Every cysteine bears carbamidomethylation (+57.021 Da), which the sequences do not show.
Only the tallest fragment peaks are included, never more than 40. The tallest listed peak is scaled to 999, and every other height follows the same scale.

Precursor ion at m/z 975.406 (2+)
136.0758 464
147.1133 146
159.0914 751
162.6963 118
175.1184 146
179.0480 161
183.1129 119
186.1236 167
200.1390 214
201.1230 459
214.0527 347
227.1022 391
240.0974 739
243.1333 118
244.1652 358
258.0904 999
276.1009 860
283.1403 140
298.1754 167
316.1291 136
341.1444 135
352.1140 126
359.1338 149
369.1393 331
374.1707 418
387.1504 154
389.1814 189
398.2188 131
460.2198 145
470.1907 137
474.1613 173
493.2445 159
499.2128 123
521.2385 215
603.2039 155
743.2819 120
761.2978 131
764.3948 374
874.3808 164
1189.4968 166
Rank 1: TDGKDEDLWEEQEVCP (very likely)
Modified residues: only the fixed ones
Calculated mass: 1948.7997 Da
Protein: Uncharacterized protein YGR017W (YGR017W, P53210)
Observed mass: 1948.797 Da
Order not shown by the fragments: T1-D7, W9-E10, E11-V14, C15-P16
Annotation: 258.0904 = y2-H2O+; 276.1009 = y2+; 159.0914 = W immonium; 369.1393 = internal-EEQ-H2O; 1189.4968 = b10+; 874.3808 = b8+; 387.1504 = internal-EEQ; 761.2978 = b7+; 499.2128 = b5-H2O+; 743.2819 = b7-H2O+

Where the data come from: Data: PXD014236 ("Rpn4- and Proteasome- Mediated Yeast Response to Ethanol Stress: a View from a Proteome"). The analysed material came from Saccharomyces cerevisiae. Cells lysed by sonication in ProteaseMAX, reduced, alkylated, trypsin digested, desalted on Oasis HLB. Nano LC C18 (120 min gradient) on Q Exactive HF, DDA top 15. The sample: medium: YPD. Proteolytic enzyme: trypsin. The mass spectrometer used for acquisition was Q Exactive HF.